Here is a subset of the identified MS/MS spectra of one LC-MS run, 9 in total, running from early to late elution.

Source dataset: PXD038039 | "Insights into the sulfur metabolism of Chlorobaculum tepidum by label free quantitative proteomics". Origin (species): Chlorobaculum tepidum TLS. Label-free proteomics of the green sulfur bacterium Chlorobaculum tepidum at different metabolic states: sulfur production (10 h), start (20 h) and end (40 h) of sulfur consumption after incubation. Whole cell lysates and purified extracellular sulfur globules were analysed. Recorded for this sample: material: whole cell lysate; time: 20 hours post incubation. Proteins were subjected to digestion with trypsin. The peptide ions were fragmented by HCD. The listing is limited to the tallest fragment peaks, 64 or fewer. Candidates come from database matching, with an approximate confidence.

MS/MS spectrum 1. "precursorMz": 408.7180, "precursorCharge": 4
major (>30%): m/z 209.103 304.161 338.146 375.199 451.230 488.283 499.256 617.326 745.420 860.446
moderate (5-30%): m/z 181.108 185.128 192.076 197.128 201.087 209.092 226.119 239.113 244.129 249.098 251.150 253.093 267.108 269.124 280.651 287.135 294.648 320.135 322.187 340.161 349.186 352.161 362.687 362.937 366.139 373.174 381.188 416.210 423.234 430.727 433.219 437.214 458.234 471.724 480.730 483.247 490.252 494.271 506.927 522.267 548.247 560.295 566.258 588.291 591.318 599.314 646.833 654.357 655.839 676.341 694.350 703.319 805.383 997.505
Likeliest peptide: LAHEALHDKELAER 99%
Modified residues: none
Share of listed intensity explained: 80%
Source protein: Enoyl-[acyl-carrier-protein] reductase [NADH] (fabI, Q8KFH6)
Residues: 270-283
Order not fixed by the main ion series: E13-R14
Peaks accounted for: {"181.11": "internal-AH-CO", "185.13": "b2", "201.09": "internal-EA", "209.10": "internal-AH", "226.12": "b4(2+)", "239.11": "internal-HE-CO", "244.13": "internal-DK", "249.10": "internal-HE-H2O", "251.15": "internal-LH", "253.09": "internal-HD", "267.11": "internal-HE", "287.14": "y2-NH3", "304.16": "y2", "320.14": "internal-AHE-H2O", "322.19": "b3", "338.15": "internal-AHE", "362.69": "y12(4+)", "362.94": "y12(4+) iso1", "373.17": "internal-DKE", "375.20": "y3", "381.19": "internal-HDK", "423.23": "a4", "430.73": "y7(2+)", "433.22": "b4-H2O", "437.21": "internal-ALHD", "451.23": "b4", "483.25": "y12(3+)", "488.28": "y4", "490.25": "y8-H2O(2+)", "494.27": "a5", "499.26": "y8(2+)", "506.93": "y13(3+)", "522.27": "b5", "591.32": "y10(2+)", "599.31": "y5-H2O", "617.33": "y5", "646.83": "y11-H2O(2+)", "655.84": "y11(2+)", "745.42": "y6", "860.45": "y7", "997.51": "y8"}

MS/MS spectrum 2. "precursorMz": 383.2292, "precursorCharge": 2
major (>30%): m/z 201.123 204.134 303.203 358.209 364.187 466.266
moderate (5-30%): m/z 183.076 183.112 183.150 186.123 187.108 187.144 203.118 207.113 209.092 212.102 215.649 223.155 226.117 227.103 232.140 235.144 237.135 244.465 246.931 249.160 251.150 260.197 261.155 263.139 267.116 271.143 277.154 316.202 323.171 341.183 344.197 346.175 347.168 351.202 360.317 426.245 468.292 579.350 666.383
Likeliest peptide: VSLYVGK 99%
Modified residues: none
Share of listed intensity explained: 38%
Source protein: 4-hydroxy-3-methylbut-2-en-1-yl diphosphate synthase (flavodoxin) (ispG, Q8KG23)
Residues: 710-716
Order not fixed by the main ion series: G6-K7
Peaks accounted for: {"186.12": "y2-H2O", "187.11": "b2", "204.13": "y2", "303.20": "y3", "346.18": "internal-SLY-H2O", "364.19": "internal-SLY", "466.27": "y4", "579.35": "y5", "666.38": "y6"}

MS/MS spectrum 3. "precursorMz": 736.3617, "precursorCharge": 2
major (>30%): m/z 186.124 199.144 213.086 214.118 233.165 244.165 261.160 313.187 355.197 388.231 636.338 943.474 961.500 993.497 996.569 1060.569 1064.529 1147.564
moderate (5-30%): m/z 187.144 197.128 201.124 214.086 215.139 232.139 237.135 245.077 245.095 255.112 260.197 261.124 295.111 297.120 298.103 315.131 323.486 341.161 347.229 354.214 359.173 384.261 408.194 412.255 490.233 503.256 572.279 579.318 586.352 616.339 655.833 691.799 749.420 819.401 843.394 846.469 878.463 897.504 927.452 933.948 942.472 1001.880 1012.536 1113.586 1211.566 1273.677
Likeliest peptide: IFM(+15.99)ADEIGTMSLK 99%
Modified residues: oxidation on M3
Share of listed intensity explained: 23%
Source protein: Elongation factor 4 (lepA, Q8KCH0)
Residues: 239-251
Order not fixed by the main ion series: I1-F2, T9-M10, L12-K13
Peaks accounted for: {"233.17": "a2", "260.20": "y2", "261.16": "b2", "347.23": "y3", "408.19": "b3", "579.32": "y5", "636.34": "y6", "749.42": "y7", "878.46": "y8", "993.50": "y9", "1064.53": "y10", "1147.56": "y11-CH4SO", "1211.57": "y11"}
Likely also present: VVNVVDLM(+15.99)TLQPK, 2+, precursor 736.41. Ions: b2 199.14, y2 244.17, b3 313.19, b4 412.26, y5 586.35, y8 961.50, y9 1060.57, y11 1273.68

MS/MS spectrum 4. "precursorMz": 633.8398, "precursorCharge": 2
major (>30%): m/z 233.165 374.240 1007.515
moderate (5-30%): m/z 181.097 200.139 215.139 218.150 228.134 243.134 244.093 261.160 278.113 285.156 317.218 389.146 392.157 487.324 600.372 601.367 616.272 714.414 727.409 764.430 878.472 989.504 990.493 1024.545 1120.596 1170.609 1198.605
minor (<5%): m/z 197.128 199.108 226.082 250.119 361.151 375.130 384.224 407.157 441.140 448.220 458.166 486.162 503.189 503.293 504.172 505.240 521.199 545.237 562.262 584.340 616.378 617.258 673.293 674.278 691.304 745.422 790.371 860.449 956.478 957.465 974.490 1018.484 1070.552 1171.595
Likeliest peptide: LEYFNPLGSVK 90%
Modified residues: none
Share of listed intensity explained: 15%
Source protein: cysteine synthase (cysK, Q8KEI9)
Residues: 34-44
Order not fixed by the main ion series: L1-E2, Y3-F4, P6-K11
Peaks accounted for: {"215.14": "a2", "243.13": "b2", "600.37": "y6", "714.41": "y7", "1007.52": "y9-NH3", "1024.55": "y9"}

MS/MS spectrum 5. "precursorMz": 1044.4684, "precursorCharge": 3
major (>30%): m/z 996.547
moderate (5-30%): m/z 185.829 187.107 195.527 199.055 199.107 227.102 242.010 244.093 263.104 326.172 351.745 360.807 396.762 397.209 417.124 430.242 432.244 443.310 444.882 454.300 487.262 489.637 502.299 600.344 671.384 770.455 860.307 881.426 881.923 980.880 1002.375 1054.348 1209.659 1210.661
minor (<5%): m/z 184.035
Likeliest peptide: DGEDYVM(+15.99)M(+15.99)DTETFDQINVPEVAIGPASR 90%
Modified residues: oxidation on M7 and oxidation on M8
Share of listed intensity explained: 67%
Source protein: Elongation factor P (efp, Q8KG11)
Residues: 76-103
Order not fixed by the main ion series: D1-D4, Y5-I16, N17-V18, P19-E20, P25-R28
Peaks accounted for: {"199.11": "internal-PE-CO", "227.10": "internal-PE", "244.09": "internal-DQ", "263.10": "internal-FD", "326.17": "internal-VPE", "397.21": "internal-PEVA", "417.12": "b4", "430.24": "y4", "487.26": "y5", "600.34": "y6", "671.38": "y7", "770.46": "y8", "996.55": "y10", "1209.66": "y12", "1210.66": "y12 iso1"}

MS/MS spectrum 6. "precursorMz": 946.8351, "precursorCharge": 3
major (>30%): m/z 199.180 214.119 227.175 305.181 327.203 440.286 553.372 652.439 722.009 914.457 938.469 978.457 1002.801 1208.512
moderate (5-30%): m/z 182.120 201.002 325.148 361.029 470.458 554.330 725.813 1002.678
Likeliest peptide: LLVNLVPSNGLLIVNADDPNSM(+15.99)EVSAK 90%
Modified residues: oxidation on M22
Share of listed intensity explained: 65%
Source protein: UDP-N-acetylmuramate:L-alanyl-gamma-D-glutamyl-meso-diaminopimelate ligase (mpl, Q8KCE3)
Residues: 211-237
Order not fixed by the main ion series: V3-N4, P7-A16, P19-V24, S25-K27
Peaks accounted for: {"199.18": "a2", "214.12": "internal-VN", "227.18": "b2", "305.18": "y3", "327.20": "internal-LVN", "440.29": "b4", "553.37": "b5", "652.44": "b6", "914.46": "y9-CH4SO", "978.46": "y9", "1208.51": "y11"}

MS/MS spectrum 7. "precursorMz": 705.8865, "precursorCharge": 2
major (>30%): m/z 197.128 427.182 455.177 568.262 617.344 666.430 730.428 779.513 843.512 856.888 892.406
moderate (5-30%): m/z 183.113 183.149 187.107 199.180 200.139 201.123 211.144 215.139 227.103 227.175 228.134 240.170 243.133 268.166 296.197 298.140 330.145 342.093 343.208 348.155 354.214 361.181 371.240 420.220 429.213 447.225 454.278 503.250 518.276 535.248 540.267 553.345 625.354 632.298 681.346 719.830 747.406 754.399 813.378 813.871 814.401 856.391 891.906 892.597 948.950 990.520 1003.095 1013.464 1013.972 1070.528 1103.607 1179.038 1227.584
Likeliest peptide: (-17.03)-QDDLIILVM(+15.99)PVR 99%
Modified residues: cyclisation to pyroglutamate on the N-terminus and oxidation on M9
Share of listed intensity explained: 52%
Source protein: Beta sliding clamp (dnaN, Q8KGG7)
Residues: 360-371
Order not fixed by the main ion series: Q1-D3, P10-R12
Peaks accounted for: {"342.09": "b3", "354.21": "y3-NH3", "371.24": "y3", "427.18": "a4", "454.28": "y4-CH4SO", "455.18": "b4", "518.28": "y4", "540.27": "a5", "553.35": "y5-CH4SO", "568.26": "b5", "617.34": "y5", "666.43": "y6-CH4SO", "681.35": "b6", "730.43": "y6", "779.51": "y7-CH4SO", "843.51": "y7", "892.60": "y8-CH4SO"}

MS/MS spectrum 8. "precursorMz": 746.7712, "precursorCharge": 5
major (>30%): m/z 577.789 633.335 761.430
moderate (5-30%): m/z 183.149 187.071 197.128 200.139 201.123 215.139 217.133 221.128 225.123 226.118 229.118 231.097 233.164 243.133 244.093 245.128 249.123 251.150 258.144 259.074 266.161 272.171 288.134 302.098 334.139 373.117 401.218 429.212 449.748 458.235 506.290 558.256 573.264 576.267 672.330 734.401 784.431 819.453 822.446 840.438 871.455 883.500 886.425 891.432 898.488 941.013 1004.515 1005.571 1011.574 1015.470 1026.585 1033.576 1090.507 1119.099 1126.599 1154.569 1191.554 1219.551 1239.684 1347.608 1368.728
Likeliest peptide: EGFIEIDGEEM(+15.99)NLGDALDKGLVELDLHKPFVDR 90%
Modified residues: oxidation on M11
Share of listed intensity explained: 58%
Source protein: Isoleucine--tRNA ligase (ileS, Q8KFL5)
Residues: 499-531
Order not fixed by the main ion series: E1-G2, I4-E5, I6-L13, G14-L17, G20-L21, P29-R33
Peaks accounted for: {"187.07": "b2", "201.12": "internal-ID-CO", "215.14": "internal-IE-CO", "217.13": "internal-PF-CO", "225.12": "internal-IE-H2O", "229.12": "internal-ID", "243.13": "internal-IE", "244.09": "internal-GDA", "245.13": "internal-PF", "251.15": "internal-LH", "266.16": "internal-HK", "302.10": "internal-DGE", "334.14": "b3", "429.21": "b4-H2O", "449.75": "y7(2+)", "506.29": "y8(2+)", "558.26": "b5-H2O", "576.27": "b5", "633.34": "y5", "734.40": "y12(2+)", "761.43": "y6", "819.45": "y14(2+)", "883.50": "y15(2+)", "898.49": "y7", "941.01": "y16(2+)", "1011.57": "y8", "1119.10": "y20(2+)", "1126.60": "y9", "1239.68": "y10", "1368.73": "y11"}

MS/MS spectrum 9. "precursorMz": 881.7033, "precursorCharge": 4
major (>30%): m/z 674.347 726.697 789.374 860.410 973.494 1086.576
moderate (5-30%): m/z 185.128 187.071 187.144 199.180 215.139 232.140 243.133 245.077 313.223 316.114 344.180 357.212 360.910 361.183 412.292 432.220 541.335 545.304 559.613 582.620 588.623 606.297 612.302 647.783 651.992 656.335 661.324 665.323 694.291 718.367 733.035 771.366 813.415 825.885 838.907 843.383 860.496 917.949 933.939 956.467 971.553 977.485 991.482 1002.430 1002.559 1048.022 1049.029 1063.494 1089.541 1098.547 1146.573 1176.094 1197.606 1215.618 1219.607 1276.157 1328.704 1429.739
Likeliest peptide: ALKVEPAVYHMNEGHSAFLTLELLADELAEGR 99%
Modified residues: none
Share of listed intensity explained: 78%
Source protein: Glycogen phosphorylase family protein (CT1596, Q8KC30)
Residues: 252-283
Order not fixed by the main ion series: A1-L2, P6-Y9, H10-H15, G31-R32
Peaks accounted for: {"185.13": "b2", "187.07": "internal-EG", "187.14": "internal-LT-CO", "215.14": "internal-LT", "232.14": "y2", "243.13": "internal-LE", "245.08": "internal-DE", "313.22": "b3", "316.11": "internal-ADE", "344.18": "internal-TLE", "357.21": "internal-KVE", "361.18": "y3", "412.29": "b4", "432.22": "y4", "541.34": "b5", "545.30": "y5", "559.61": "b15(3+)", "588.62": "b16(3+)", "612.30": "b17(3+)", "656.34": "y6-H2O", "661.32": "b18(3+)", "674.35": "y6", "771.37": "y7-H2O", "789.37": "y7", "813.42": "b22(3+)", "838.91": "b15(2+)", "843.38": "y8-NH3", "860.41": "y8", "917.95": "b17(2+)", "956.47": "y9-NH3", "971.55": "b9", "973.49": "y9", "991.48": "b18(2+)", "1048.02": "b19(2+)", "1086.58": "y10", "1089.54": "b20-H2O(2+)", "1098.55": "b20(2+)", "1146.57": "b21-NH3(2+)", "1197.61": "y11-H2O", "1215.62": "y11", "1219.61": "b22(2+)", "1276.16": "b23(2+)", "1328.70": "y12"}